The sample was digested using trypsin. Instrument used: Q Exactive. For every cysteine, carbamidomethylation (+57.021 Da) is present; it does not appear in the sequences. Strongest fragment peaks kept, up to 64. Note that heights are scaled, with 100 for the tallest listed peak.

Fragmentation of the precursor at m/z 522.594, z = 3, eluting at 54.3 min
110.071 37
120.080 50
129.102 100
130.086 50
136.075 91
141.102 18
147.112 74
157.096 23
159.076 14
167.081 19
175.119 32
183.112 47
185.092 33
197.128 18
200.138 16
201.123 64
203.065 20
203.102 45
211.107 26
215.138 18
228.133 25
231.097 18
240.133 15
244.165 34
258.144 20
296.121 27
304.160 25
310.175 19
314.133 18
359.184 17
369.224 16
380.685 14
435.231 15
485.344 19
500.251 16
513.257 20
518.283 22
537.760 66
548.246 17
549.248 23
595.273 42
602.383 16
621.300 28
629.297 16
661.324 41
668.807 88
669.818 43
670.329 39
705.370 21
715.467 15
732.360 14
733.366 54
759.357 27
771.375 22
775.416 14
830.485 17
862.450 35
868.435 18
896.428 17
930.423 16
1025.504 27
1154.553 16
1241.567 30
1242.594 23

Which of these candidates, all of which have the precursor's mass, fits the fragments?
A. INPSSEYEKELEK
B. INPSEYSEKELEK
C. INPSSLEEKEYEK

B - INPSEYSEKELEK. Matching b and y ions: 8 for A, 11 for B and 6 for C.

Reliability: 0.99
Assigned peaks: 129.102: y(1)-H2O, 136.075: imm Y, 147.112: y(1), 130.086: y(1)-NH3, 669.818: y(11)^2, 862.450: y(7), 1241.567: y(10), 621.300: y(10)^2, 296.121: internal PSE-H2O, 1025.504: y(8), 211.107: b(2)-NH3, 228.133: b(2), 518.283: y(4), 258.144: y(2)-H2O, 513.257: y(8)^2, 314.133: internal PSE, 1154.553: y(9), 200.138: a(2), 775.416: y(6)